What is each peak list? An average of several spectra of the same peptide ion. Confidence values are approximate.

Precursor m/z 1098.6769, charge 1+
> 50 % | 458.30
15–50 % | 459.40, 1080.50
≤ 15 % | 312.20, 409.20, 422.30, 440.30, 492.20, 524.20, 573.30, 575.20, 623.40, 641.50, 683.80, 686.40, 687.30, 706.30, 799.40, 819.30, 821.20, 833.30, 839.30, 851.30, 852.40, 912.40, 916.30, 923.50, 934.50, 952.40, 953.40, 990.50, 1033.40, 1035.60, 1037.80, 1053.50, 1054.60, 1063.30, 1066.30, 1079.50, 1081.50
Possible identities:
1. VSIILDPLTK [very high]
Molecular formula: C51H91N11O15
Matched intensity: 57%
Cleavages seen: 3 of 9
Taxon: Rattus norvegicus
Annotated peaks:
458.30 y4
1080.50 precursor-H2O
459.40 y4 isotope
440.30 y4-H2O
686.40 y6
573.30 y5
687.30 y6 isotope

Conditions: Material from Rattus norvegicus was analysed. Method used for fragmentation: CID. Fragment masses are of low resolution, good to about 0.5 m/z.